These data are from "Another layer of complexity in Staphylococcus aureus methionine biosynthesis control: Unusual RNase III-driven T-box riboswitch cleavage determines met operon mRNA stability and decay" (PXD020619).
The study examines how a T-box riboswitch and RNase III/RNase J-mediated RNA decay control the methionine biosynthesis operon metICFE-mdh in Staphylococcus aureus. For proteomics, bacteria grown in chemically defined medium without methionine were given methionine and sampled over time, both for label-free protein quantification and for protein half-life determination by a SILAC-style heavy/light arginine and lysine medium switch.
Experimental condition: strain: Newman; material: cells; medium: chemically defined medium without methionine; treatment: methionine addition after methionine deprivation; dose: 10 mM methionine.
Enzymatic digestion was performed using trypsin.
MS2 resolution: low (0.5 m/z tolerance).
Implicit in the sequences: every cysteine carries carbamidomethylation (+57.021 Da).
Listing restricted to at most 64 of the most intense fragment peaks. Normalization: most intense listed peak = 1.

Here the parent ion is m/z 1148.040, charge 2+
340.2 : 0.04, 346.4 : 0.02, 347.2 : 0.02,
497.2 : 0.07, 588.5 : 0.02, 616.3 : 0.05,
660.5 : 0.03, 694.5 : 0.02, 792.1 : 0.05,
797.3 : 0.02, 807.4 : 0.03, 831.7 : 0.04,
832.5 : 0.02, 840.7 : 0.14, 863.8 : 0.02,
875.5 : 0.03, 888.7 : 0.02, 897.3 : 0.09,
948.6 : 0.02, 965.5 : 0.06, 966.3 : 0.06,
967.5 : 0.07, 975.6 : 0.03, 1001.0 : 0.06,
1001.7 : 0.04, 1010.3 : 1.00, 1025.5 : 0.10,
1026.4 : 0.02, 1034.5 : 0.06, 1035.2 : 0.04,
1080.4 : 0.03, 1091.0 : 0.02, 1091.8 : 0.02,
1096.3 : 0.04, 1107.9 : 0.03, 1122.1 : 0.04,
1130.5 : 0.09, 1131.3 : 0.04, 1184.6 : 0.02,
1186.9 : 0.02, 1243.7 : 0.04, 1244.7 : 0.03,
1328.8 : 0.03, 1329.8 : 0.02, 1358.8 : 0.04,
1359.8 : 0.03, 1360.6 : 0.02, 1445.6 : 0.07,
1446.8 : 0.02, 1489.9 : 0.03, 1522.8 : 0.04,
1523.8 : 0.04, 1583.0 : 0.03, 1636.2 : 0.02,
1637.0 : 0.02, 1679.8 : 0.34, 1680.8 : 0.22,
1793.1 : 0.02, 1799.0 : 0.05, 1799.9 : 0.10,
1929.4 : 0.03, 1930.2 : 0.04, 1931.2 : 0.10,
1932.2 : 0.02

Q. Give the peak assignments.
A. 497.2 -> y_4; 660.5 -> y_5 +Y; 807.4 -> y_6 +F; 967.5 -> y_7 +C; 1080.4 -> y_8 +I; 1243.7 -> y_9 +Y; 1358.8 -> y_10 +D; 1445.6 -> y_11 +S; 792.1 -> y_12²⁺ +H; 1679.8 -> y_13 +P; 840.7 -> y_13²⁺; 897.3 -> y_14²⁺ +L; 1010.3 -> y_16²⁺ +PE; 616.3 -> b_5; 1328.8 -> b_11; 1799.0 -> b_14 +CFY; 1001.0 -> y_16-H2O²⁺; 1034.5 -> b_9-H2O; 1244.7 -> y_9 iso1; 1329.8 -> b_11 iso1; 1359.8 -> y_10 iso1; 1446.8 -> y_11 iso1; 1680.8 -> y_13 iso1

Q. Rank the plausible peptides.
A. {"LYPELPHSDYICFYPMNK(+8)": 0.99}

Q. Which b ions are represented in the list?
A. b5, b11 and b14.

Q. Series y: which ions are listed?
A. y4, y5, y6, y7, y8, y9, y10, y11, y12, y13, y14 and y16.

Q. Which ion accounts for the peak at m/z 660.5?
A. Assignment for m/z 660.5: y_5, i.e. the last 5 residues (YPMNK), charge 1+.